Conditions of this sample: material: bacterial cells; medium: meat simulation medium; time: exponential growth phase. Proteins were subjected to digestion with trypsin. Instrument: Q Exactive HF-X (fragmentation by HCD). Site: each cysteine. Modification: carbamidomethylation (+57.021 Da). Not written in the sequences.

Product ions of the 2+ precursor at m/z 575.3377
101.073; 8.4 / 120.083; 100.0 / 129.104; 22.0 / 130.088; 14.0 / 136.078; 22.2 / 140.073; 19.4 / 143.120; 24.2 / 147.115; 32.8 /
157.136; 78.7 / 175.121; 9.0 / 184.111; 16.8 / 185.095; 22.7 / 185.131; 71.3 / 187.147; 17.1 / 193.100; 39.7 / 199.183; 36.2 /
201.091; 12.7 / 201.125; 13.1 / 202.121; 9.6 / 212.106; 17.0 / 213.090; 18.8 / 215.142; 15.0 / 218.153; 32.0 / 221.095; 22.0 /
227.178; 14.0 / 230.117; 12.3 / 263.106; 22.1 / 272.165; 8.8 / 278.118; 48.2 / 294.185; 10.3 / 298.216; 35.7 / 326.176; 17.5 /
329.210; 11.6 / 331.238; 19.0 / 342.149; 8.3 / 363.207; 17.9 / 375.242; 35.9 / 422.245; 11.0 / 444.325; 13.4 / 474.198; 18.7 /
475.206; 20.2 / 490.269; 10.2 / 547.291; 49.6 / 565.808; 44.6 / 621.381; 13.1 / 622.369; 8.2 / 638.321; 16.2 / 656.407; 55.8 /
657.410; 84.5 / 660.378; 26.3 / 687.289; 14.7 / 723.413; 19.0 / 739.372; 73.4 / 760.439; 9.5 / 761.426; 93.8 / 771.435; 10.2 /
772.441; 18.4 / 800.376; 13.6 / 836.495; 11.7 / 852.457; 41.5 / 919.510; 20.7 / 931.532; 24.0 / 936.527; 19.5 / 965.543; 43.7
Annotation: y1 +K 147.115, y2 +F 294.185, y4 +GA 422.245, y6 +SE 638.321, y7 +T 739.372, y8 +I 852.457, y9 +L 965.543, b2 +AI 185.131, b3 +L 298.216, y1-H2O 129.104, y1-NH3 130.088, a2 157.136, imm F 120.083
Suggested sequence: AILITSEGAFK (prob. 99%)
Modifications: none; Calculated mass: 1148.6441 Da; Share of listed intensity explained: 32%; Bond coverage: 7 of 10; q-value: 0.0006; Protein match: Metal ABC transporter substrate-binding protein (BTBSAS_40079, A0A1D2LM45); Stretches of unproven order: A1-I2, S6-E7, G8-A9
Apparently also in the isolation window: QTFDPDILAK, 2+, precursor 574.31. Ions: y2 218.153, b2 230.117, y3 331.238, y4 444.325, y6 656.407, y7 771.435